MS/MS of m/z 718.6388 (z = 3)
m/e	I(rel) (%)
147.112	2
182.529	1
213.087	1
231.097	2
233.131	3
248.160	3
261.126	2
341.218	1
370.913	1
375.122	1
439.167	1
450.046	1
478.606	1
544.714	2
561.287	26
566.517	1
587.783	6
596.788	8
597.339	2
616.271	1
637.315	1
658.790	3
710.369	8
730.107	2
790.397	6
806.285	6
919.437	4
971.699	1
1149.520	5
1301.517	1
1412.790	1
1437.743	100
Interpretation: M[Oxidation]LDEEGDAQTEETQPSETK
ID confidence: 0.90
PTMs: oxidation on M1; Formula: C85H136N22O41S; Calculated monoisotopic mass: 2152.8954 Da; Precursor error: -0.4 ppm; Intensity explained: 27%; Bond coverage: 8 of 18; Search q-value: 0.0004; Neutral mass: 2152.895 Da; Order not shown by the fragments: M1-L2, D3-D7, A8-Q9, T10-E11, T13-Q14, P15-E17
What each peak is:
ion	m/z
y1	147.112
a2	233.131
y2	248.160
b2	261.126
y5	561.287
y7	790.397
b7	806.285
y8	919.437
y10	1149.520

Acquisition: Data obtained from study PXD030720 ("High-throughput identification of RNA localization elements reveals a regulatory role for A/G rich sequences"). Sample: Mus musculus. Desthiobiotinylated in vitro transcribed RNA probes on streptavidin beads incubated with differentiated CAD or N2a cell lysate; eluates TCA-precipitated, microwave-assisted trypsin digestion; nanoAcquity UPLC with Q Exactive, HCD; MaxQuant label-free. enzyme=trypsin. Instrument for these spectra: Q Exactive HF. Fragment peaks have been charge-reduced to 1+ wherever their charge could be determined.